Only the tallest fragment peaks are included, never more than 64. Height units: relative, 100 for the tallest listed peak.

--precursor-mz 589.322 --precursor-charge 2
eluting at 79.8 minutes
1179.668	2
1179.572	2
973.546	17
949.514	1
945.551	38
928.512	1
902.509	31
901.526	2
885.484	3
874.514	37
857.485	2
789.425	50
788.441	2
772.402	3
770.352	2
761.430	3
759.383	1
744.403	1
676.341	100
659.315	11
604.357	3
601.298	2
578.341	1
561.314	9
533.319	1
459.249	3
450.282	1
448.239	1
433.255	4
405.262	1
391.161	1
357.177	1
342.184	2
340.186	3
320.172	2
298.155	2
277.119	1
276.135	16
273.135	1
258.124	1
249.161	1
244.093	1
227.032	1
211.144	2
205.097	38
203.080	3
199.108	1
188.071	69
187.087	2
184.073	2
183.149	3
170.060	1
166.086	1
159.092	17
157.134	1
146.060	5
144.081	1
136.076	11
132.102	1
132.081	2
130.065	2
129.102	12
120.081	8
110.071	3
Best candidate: RYLQDLLAW
Confidence: very high
Mods: none
Molecular formula: C56H84N14O14
Matched intensity: 71%
Bonds covered: 7 of 8
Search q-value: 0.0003
Protein: Plectin (PLEC, Q15149)
Protein's organism: Homo sapiens
Neutral mass: 1176.629 Da
Order not shown by the fragments: R1-Y2
Peaks accounted for:
- Imm-Y, 136.076
- Imm-W, 159.092
- y1-18, 187.087
- y1, 205.097
- internal-QD, 244.093
- y2-18, 258.124
- y2, 276.135
- b2, 320.172
- internal-LQD, 357.177
- a3, 405.262
- b3, 433.255
- a4, 533.319
- b4, 561.314
- b5-17, 659.315
- b5, 676.341
- a6, 761.430
- b6-17, 772.402
- b6, 789.425
- a7, 874.514
- b7-17, 885.484
- b7, 902.509
- a8, 945.551
- b8, 973.546

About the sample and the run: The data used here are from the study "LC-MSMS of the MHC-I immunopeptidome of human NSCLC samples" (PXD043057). The analysed material came from Homo sapiens. Recorded for this sample: material: lung tumor tissue; clinical group: non-small cell lung carcinoma; extract: MHC class I immunoprecipitation (W6/32), eluted peptides. The spectra come from peptides that were not subjected to protease digestion. Measurements were performed with orbitrap as the instrument.